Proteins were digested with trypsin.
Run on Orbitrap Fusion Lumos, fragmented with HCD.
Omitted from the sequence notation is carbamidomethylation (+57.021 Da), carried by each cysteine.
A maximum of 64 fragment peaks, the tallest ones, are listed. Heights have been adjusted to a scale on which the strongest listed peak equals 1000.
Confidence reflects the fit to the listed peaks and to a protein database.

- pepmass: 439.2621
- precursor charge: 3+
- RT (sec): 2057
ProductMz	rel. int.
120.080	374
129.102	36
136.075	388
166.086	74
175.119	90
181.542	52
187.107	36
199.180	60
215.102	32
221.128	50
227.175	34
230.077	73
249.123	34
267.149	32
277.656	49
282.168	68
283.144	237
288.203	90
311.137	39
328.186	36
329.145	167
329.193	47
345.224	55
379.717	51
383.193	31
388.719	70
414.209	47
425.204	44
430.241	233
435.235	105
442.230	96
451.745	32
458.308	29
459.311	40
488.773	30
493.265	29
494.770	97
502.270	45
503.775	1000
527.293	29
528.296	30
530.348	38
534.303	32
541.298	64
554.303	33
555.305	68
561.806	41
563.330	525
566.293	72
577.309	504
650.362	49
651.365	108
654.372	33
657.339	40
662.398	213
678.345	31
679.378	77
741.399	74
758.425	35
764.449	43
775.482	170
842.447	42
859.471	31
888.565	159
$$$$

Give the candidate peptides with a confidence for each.
VNDVLIVPYRK, probability 99%

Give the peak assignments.
  563.330 y4+
  136.075 immonium Y
  662.398 y5+
  775.482 y6+
  329.145 b3+
  888.565 y7+
  442.230 internal-NDVL
  282.168 y4++
  541.298 b5+
  311.137 b3-H2O+
  328.186 internal-DVL
  129.102 y1-H2O+
Probable co-eluting peptide: RQELEQALGIR (3+, m/z 438.25): y1+ 175.119, y2+ 288.203, y3+ 345.224, b3+ 414.209, y4+ 458.308, b4+ 527.293